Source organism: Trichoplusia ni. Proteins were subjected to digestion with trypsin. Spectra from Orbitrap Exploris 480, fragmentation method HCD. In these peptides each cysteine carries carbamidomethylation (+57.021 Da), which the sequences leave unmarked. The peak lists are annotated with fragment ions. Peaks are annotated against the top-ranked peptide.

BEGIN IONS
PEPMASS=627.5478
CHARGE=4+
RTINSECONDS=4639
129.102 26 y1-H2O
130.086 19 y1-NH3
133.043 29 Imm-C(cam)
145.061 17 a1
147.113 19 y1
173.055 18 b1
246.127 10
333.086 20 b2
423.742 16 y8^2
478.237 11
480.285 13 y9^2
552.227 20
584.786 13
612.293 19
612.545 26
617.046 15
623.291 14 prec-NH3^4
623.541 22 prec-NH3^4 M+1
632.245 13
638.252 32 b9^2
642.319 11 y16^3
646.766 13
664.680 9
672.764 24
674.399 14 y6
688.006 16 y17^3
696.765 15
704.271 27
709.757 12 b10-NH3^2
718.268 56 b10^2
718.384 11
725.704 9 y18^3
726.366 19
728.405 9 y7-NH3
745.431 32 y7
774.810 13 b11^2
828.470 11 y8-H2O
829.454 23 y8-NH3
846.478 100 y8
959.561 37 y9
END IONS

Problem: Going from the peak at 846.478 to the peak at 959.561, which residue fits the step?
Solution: A difference of 113.083 is observed; it matches leucine or isoleucine (L/I), residue mass 113.084.

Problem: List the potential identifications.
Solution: (+43.01)-ECLHRFCNDCIITALRSGNK (probable, 90%)

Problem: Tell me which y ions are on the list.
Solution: y1, y6, y7, y8, y9, y16, y17 and y18.

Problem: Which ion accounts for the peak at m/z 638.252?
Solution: Identity of m/z 638.252: b9^2 - the first 9 residues (ECLHRFCND), charge 2+.